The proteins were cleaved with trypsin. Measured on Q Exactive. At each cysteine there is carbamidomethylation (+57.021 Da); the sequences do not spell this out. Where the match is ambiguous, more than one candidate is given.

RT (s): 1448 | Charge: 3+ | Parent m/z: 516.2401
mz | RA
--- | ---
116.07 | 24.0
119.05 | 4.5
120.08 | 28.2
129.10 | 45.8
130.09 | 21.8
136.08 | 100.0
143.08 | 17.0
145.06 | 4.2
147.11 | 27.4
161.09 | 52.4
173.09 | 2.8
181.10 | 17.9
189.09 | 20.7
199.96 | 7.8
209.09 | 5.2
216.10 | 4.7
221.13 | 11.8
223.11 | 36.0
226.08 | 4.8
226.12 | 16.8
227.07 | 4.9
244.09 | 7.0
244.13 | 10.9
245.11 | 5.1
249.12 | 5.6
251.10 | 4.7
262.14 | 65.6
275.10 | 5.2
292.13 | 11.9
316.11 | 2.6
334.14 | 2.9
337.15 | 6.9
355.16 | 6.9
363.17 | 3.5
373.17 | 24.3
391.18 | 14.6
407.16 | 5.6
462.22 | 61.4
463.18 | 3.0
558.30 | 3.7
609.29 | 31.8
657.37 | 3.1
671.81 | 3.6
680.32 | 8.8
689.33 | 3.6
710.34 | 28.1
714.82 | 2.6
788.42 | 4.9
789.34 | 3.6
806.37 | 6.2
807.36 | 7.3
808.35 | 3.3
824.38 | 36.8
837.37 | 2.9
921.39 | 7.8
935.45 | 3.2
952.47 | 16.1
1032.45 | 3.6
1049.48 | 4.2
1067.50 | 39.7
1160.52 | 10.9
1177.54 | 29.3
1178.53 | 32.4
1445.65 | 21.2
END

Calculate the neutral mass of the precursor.
1545.698 Da, calculated as (m/z − 1.00728) × 3.

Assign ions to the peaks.
147.11 [y1 +K], 262.14 [y2 +D], 391.18 [y3 +E], 462.22 [y4 +A], 609.29 [y5 +F], 710.34 [y6 +T], 824.38 [y7 +N], 952.47 [y8 +K], 1067.50 [y9 +D], 1445.65 [y12 +SYQ], 189.09 [b2 +TS], 837.37 [b7], 129.10 [y1-H2O], 130.09 [y1-NH3], 244.13 [y2-H2O], 245.11 [y2-NH3], 373.17 [y3-H2O], 806.37 [y7-H2O], 807.36 [y7-NH3], 935.45 [y8-NH3], 1049.48 [y9-H2O], 1177.54 [y10-H2O], 1178.53 [y10-NH3], 714.82 [y12-NH3^2+], 334.14 [b3-H2O], 463.18 [b4-NH3], 921.39 [b8-NH3], 161.09 [a2], 216.10 [internal-NT], 221.13 [internal-TF-CO], 223.11 [internal-SY-CO], 244.09 [internal-QD], 249.12 [internal-TF], 251.10 [internal-SY], 292.13 [internal-YQ], 316.11 [internal-AED], 363.17 [internal-NTF], 407.16 [internal-YQD], 120.08 [immonium F], 136.08 [immonium Y]

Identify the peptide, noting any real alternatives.
TSYQDKNTFAEDK (firm, 99%)

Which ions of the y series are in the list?
y1, y2, y3, y4, y5, y6, y7, y8, y9 and y12.